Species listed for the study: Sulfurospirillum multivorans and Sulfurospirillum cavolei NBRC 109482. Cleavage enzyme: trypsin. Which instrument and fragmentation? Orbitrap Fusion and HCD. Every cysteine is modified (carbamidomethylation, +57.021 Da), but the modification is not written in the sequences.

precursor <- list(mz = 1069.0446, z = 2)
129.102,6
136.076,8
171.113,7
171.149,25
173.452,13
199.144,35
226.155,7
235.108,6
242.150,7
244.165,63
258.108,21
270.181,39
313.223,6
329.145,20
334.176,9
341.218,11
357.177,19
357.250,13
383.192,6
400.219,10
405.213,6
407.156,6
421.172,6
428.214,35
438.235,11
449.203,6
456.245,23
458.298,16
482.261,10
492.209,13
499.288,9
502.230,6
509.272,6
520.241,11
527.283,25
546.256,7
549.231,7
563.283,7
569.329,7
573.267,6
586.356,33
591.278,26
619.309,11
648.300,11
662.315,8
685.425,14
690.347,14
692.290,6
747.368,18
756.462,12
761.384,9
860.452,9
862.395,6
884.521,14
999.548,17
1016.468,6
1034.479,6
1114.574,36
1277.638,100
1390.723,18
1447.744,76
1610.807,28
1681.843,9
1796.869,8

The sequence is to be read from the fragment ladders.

The precursor's neutral mass is 2136.075 Da, given m/z 1069.0446 and charge 2+.

From a start of water plus a proton (19.018), the y ions read from the C-terminal end:
y2 244.165: +225.147 = a mass that would fit K + P
y3 357.250: +113.085 = L/I
y4 458.298: +101.048 = T
y5 586.356: +128.058 = Q
y6 685.425: +99.069 = V
y7 756.462: +71.037 = A
y8 884.521: +128.059 = Q
y9 999.548: +115.027 = D
y10 1114.574: +115.026 = D
y11 1277.638: +163.064 = Y
y12 1390.723: +113.085 = L/I
y13 1447.744: +57.021 = G
y14 1610.807: +163.063 = Y
y15 1681.843: +71.036 = A
y16 1796.869: +115.026 = D
Remaining mass between the last y ion and MH+: 340.21 = unidentified residues

Reading from the N-terminal end, the b series starts at a proton (1.007):
b2 199.144: +198.137 = perhaps V + V
b3 270.181: +71.037 = A
b4 341.218: +71.037 = A
b5 456.245: +115.027 = D
b6 527.283: +71.038 = A
b7 690.347: +163.064 = Y
b8 747.368: +57.021 = G
b9 860.452: +113.084 = L/I

Putting the steps together: [198.137 Da]AADAYGLYDDQAVQTL[225.147 Da]. This is not a full sequence. Each L may be isoleucine.

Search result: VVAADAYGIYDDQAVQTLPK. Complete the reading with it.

Gap 198.137 -> VV (198.137)
Gap 225.147 -> PK (225.148)
The whole peptide comes to 2136.074 Da, against 2136.075 measured.

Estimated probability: 0.99
Ion assignments: 129.102 = y1-H2O, 136.076 = immonium Y, 171.113 = internal VA, 171.149 = a2, 199.144 = b2, 226.155 = y2-H2O, 235.108 = internal AY, 242.150 = internal VAA, 244.165 = y2, 258.108 = internal AAD, 270.181 = b3, 313.223 = a4, 329.145 = internal AADA, 334.176 = internal YGI, 341.218 = b4, 357.177 = internal VAAD, 357.250 = y3, 400.219 = internal AVQT, 405.213 = internal AYGI, 407.156 = internal DAYG, 421.172 = internal ADAY, 438.235 = b5-H2O, 449.203 = internal GIYD, 456.245 = b5, 458.298 = y4, 499.288 = a6, 509.272 = b6-H2O, 527.283 = b6, 569.329 = y5-NH3, 586.356 = y5, 685.425 = y6, 690.347 = b7, 747.368 = b8, 756.462 = y7, 860.452 = b9, 884.521 = y8, 999.548 = y9, 1114.574 = y10, 1277.638 = y11, 1390.723 = y12, 1447.744 = y13, 1610.807 = y14, 1681.843 = y15, 1796.869 = y16